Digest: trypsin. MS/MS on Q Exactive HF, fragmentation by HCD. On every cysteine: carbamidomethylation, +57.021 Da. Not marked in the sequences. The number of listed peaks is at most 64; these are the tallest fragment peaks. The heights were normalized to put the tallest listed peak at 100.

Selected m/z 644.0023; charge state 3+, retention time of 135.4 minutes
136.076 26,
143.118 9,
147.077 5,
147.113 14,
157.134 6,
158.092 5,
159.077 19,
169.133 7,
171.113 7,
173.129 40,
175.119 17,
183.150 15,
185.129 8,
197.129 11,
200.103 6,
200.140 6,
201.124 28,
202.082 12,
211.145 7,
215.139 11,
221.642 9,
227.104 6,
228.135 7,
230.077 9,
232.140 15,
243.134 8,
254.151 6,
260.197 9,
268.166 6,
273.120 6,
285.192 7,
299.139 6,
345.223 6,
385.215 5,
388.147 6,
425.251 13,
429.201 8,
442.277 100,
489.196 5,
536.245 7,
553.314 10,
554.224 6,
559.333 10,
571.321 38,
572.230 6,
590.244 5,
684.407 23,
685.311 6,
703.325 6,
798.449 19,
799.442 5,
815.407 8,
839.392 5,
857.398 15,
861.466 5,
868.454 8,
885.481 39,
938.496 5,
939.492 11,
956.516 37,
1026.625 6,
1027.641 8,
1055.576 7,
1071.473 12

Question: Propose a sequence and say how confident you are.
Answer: SANDTTLATVASNLEPIGR
Posterior probability: 99%
Also possible: nothing close

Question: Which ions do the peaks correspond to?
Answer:
ion	m/z
y1	175.119
y2	232.140
y3	345.223
y4	442.277
y4²⁺	221.642
y5	571.321
y6	684.407
y7	798.449
y8	885.481
y9	956.516
y10	1055.576
b2	159.077
b3	273.120
b4	388.147
b5	489.196
b6	590.244
b7	703.325
y1-NH3	158.092
y4-NH3	425.251
y5-H2O	553.314
y8-NH3	868.454
y9-H2O	938.496
y9-NH3	939.492
b6-H2O	572.230
b7-H2O	685.311
b9-H2O	857.398
int. VA-CO	143.118
int. LA-CO	157.134
int. VA	171.113
int. TV-CO	173.129
int. PI-CO	183.150
int. LA	185.129
int. TL-H2O	197.129
int. NL-CO	200.140
int. TV	201.124
int. SN	202.082
int. PI	211.145
int. TL	215.139
int. EP	227.104
int. NL	228.135
int. ND	230.077
int. LE	243.134
int. PIG	268.166